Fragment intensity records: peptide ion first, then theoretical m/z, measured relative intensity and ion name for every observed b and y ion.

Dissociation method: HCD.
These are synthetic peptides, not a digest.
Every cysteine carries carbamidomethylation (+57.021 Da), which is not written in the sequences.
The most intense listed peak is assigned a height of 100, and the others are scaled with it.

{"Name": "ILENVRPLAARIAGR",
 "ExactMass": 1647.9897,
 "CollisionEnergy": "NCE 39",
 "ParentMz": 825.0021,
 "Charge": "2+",
 "peaks": {"175.12": [100, "y1"], "227.18": [53, "b2"], "232.14": [13, "y2"], "356.22": [12, "b3"], "416.26": [19, "y4"], "462.79": [15, "y9 2+"], "470.26": [17, "b4"], "617.37": [46, "b11 2+"], "647.40": [12, "y12 2+"], "725.43": [32, "b6"], "737.95": [21, "b14 2+"], "768.46": [68, "y14 2+"], "924.57": [22, "y9"], "1006.60": [15, "b9"]}}

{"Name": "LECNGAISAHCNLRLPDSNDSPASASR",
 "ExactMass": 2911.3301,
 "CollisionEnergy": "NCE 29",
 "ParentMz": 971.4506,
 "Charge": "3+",
 "peaks": {"175.12": [12, "y1"], "403.16": [9, "b3"], "675.34": [31, "y7"], "736.86": [10, "y14 2+"], "758.35": [11, "b7"], "798.87": [9, "b14 2+"], "850.42": [11, "y16 2+"], "855.41": [13, "b15 2+"], "916.42": [8, "b9"], "930.44": [24, "y17 2+"], "961.45": [16, "b17 2+"], "991.44": [31, "y10"], "998.97": [43, "y18 2+"], "1034.48": [23, "y19 2+"], "1078.00": [100, "y20 2+"], "1134.54": [46, "y21 2+"], "1170.06": [21, "y22 2+"], "1198.57": [29, "y23 2+"], "1203.52": [12, "y12"], "1255.59": [26, "y24 2+"], "1335.61": [20, "y25 2+"]}}

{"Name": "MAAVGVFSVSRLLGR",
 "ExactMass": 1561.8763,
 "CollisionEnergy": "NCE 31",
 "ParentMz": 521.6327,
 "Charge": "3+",
 "peaks": {"175.12": [4, "y1"], "203.08": [25, "b2"], "232.14": [1, "y2"], "274.12": [27, "b3"], "373.19": [2, "b4"], "430.21": [1, "b5"], "444.27": [2, "y8 2+"], "458.31": [1, "y4"], "517.81": [12, "y9 2+"], "567.34": [10, "y10 2+"], "595.85": [97, "y11 2+"], "645.39": [49, "y12 2+"], "680.91": [100, "y13 2+"], "716.43": [56, "y14 2+"]}}

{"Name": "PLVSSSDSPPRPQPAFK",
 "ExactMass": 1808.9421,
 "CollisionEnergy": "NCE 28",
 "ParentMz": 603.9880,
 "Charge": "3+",
 "peaks": {"147.11": [6, "y1"], "211.14": [74, "b2"], "294.18": [7, "y2"], "310.21": [19, "b3"], "397.24": [5, "b4"], "462.27": [6, "y4"], "484.28": [1, "b5"], "519.30": [5, "y9 2+"], "562.29": [1, "b11 2+"], "562.81": [30, "y10 2+"], "620.33": [3, "y11 2+"], "663.84": [9, "y12 2+"], "674.85": [3, "b13 2+"], "686.34": [6, "b7"], "687.38": [2, "y6"], "707.36": [18, "y13 2+"], "750.88": [79, "y14 2+"], "758.89": [3, "b15 2+"], "773.37": [1, "b8"], "800.41": [100, "y15 2+"], "832.43": [1, "b16 2+"], "856.95": [22, "y16 2+"], "940.54": [1, "y8"], "1037.59": [3, "y9"], "1124.62": [2, "y10"]}}

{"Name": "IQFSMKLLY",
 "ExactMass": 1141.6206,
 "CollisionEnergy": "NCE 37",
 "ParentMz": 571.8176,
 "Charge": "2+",
 "peaks": {"182.08": [53, "y1"], "242.15": [100, "b2"], "295.17": [19, "y2"], "389.22": [9, "b3"], "408.25": [2, "y3"], "424.74": [2, "b7 2+"], "451.25": [2, "y7 2+"], "476.25": [6, "b4"], "536.34": [26, "y4"], "667.38": [10, "y5"], "735.39": [12, "b6"], "754.42": [12, "y6"], "848.47": [22, "b7"], "901.49": [11, "y7"], "961.55": [2, "b8"]}}

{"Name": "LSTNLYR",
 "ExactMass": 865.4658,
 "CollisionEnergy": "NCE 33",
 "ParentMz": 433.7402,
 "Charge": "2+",
 "peaks": {"175.12": [39, "y1"], "201.12": [30, "b2"], "338.18": [17, "y2"], "416.21": [9, "b4"], "451.27": [17, "y3"], "565.31": [31, "y4"], "666.36": [93, "y5"], "753.39": [100, "y6"]}}

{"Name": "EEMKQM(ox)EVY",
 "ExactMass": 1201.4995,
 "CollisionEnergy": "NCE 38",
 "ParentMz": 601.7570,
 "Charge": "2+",
 "peaks": {"182.08": [100, "y1"], "259.09": [34, "b2"], "281.15": [16, "y2"], "390.13": [5, "b3"], "407.19": [4, "y6 2+"], "518.23": [8, "b4"], "646.29": [19, "b5"], "793.32": [14, "b6"], "813.38": [7, "y6"], "922.36": [17, "b7"], "944.42": [3, "y7"]}}

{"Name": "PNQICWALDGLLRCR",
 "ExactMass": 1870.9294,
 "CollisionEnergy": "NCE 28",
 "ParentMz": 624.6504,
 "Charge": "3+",
 "peaks": {"175.12": [1, "y1"], "212.10": [31, "b2"], "335.15": [1, "y2"], "340.16": [29, "b3"], "387.72": [34, "y6 2+"], "445.24": [2, "y7 2+"], "453.25": [11, "b4"], "491.25": [1, "y3"], "501.78": [4, "y8 2+"], "537.30": [17, "y9 2+"], "613.28": [6, "b5"], "630.34": [29, "y10 2+"], "710.35": [100, "y11 2+"], "766.89": [60, "y12 2+"], "774.44": [10, "y6"], "799.36": [2, "b6"], "830.92": [68, "y13 2+"], "887.95": [59, "y14 2+"], "889.47": [1, "y7"], "1098.50": [3, "b9"]}}

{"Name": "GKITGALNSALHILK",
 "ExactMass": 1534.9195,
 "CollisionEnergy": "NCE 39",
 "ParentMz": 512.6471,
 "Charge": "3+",
 "peaks": {"147.11": [41, "y1"], "186.12": [100, "b2"], "187.14": [18, "y3 2+"], "255.67": [7, "y4 2+"], "260.20": [29, "y2"], "299.21": [34, "b3"], "312.22": [4, "y5 2+"], "347.73": [2, "y6 2+"], "373.28": [24, "y3"], "391.25": [2, "y7 2+"], "400.26": [8, "b4"], "448.27": [3, "y8 2+"], "457.28": [5, "b5"], "504.81": [2, "y9 2+"], "510.34": [42, "y4"], "528.31": [47, "b6"], "540.33": [2, "y10 2+"], "568.84": [2, "y11 2+"], "582.33": [2, "b12 2+"], "623.42": [31, "y5"], "641.40": [20, "b7"], "694.46": [20, "y6"], "755.44": [6, "b8"], "781.49": [36, "y7"], "842.47": [3, "b9"], "895.54": [36, "y8"], "913.51": [3, "b10"], "1008.62": [11, "y9"], "1026.59": [3, "b11"], "1079.66": [2, "y10"], "1136.68": [6, "y11"], "1237.73": [2, "y12"]}}

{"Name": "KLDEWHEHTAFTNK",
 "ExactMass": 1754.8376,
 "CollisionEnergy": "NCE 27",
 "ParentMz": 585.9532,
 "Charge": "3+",
 "peaks": {"147.11": [27, "y1"], "242.19": [7, "b2"], "261.16": [16, "y2"], "357.21": [6, "b3"], "362.20": [8, "y3"], "405.20": [7, "b6 2+"], "409.71": [20, "y7 2+"], "469.72": [12, "b7 2+"], "474.23": [6, "y8 2+"], "486.26": [5, "b4"], "509.27": [11, "y4"], "538.25": [18, "b8 2+"], "542.76": [11, "y9 2+"], "588.78": [9, "b9 2+"], "624.29": [8, "b10 2+"], "635.80": [20, "y10 2+"], "681.36": [24, "y6"], "697.83": [14, "b11 2+"], "700.32": [22, "y11 2+"], "748.35": [17, "b12 2+"], "757.84": [78, "y12 2+"], "805.37": [32, "b13 2+"], "809.39": [11, "b6"], "814.38": [100, "y13 2+"], "818.42": [19, "y7"], "938.44": [13, "b7"], "947.46": [8, "y8"], "1075.50": [4, "b8"]}}

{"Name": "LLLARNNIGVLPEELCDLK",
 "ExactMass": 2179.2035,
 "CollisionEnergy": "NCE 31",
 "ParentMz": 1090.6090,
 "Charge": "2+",
 "peaks": {"147.11": [16, "y1"], "260.20": [33, "y2"], "375.22": [10, "y3"], "535.25": [18, "y4"], "648.34": [10, "y5"], "777.38": [13, "y6"], "906.42": [9, "y7"], "908.57": [11, "b8"], "1003.48": [59, "y8"], "1064.66": [49, "b10"], "1116.56": [26, "y9"], "1177.74": [100, "b11"], "1272.65": [18, "y11"], "1403.84": [11, "b13"], "1532.88": [20, "b14"], "1645.96": [9, "b15"], "1921.02": [27, "b17"]}}

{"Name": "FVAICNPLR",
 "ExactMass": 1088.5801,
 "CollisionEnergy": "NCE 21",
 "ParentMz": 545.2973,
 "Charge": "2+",
 "peaks": {"175.12": [2, "y1"], "247.14": [54, "b2"], "288.20": [1, "y2"], "318.18": [28, "b3"], "330.17": [2, "y5 2+"], "385.26": [5, "y3"], "386.71": [3, "y6 2+"], "422.23": [21, "y7 2+"], "431.27": [9, "b4"], "471.76": [6, "y8 2+"], "499.30": [8, "y4"], "591.30": [2, "b5"], "659.33": [40, "y5"], "705.34": [1, "b6"], "772.41": [22, "y6"], "843.45": [100, "y7"], "915.48": [1, "b8"], "942.52": [2, "y8"]}}

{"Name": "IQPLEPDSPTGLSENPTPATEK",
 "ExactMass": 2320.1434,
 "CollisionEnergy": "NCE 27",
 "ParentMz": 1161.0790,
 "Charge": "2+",
 "peaks": {"147.11": [1, "y1"], "242.15": [24, "b2"], "276.16": [2, "y2"], "339.20": [4, "b3"], "377.20": [3, "y3"], "448.24": [1, "y4"], "452.29": [5, "b4"], "545.29": [20, "y5"], "581.33": [27, "b5"], "646.34": [1, "y6"], "678.38": [1, "b6"], "721.36": [1, "y14 2+"], "743.39": [13, "y7"], "764.88": [1, "y15 2+"], "793.41": [1, "b7"], "857.44": [6, "y8"], "870.92": [20, "y17 2+"], "880.44": [4, "b8"], "935.44": [7, "y18 2+"], "986.48": [2, "y9"], "991.98": [1, "y19 2+"], "1040.51": [100, "y20 2+"], "1073.51": [9, "y10"], "1078.54": [1, "b10"], "1104.54": [2, "y21 2+"], "1135.56": [1, "b11"], "1186.59": [1, "y11"], "1243.62": [4, "y12"], "1248.65": [2, "b12"], "1335.68": [1, "b13"], "1344.66": [1, "y13"], "1441.72": [10, "y14"], "1464.72": [1, "b14"], "1528.75": [7, "y15"], "1578.76": [1, "b15"], "1643.78": [1, "y16"], "1740.83": [36, "y17"], "1776.86": [1, "b17"], "1869.87": [3, "y18"], "1982.96": [1, "y19"]}}

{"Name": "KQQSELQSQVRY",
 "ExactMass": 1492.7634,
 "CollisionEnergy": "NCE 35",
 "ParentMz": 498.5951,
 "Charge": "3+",
 "peaks": {"182.08": [36, "y1"], "236.63": [1, "b4 2+"], "257.16": [8, "b2"], "301.15": [4, "b5 2+"], "326.67": [3, "y5 2+"], "338.18": [21, "y2"], "357.69": [3, "b6 2+"], "385.22": [15, "b3"], "437.25": [30, "y3"], "465.24": [1, "b8 2+"], "472.25": [13, "b4"], "565.31": [24, "y4"], "578.80": [1, "b10 2+"], "601.29": [75, "b5"], "652.34": [100, "y5"], "656.85": [3, "b11 2+"], "714.38": [20, "b6"], "780.40": [27, "y6"], "842.44": [3, "b7"], "893.48": [3, "y7"]}}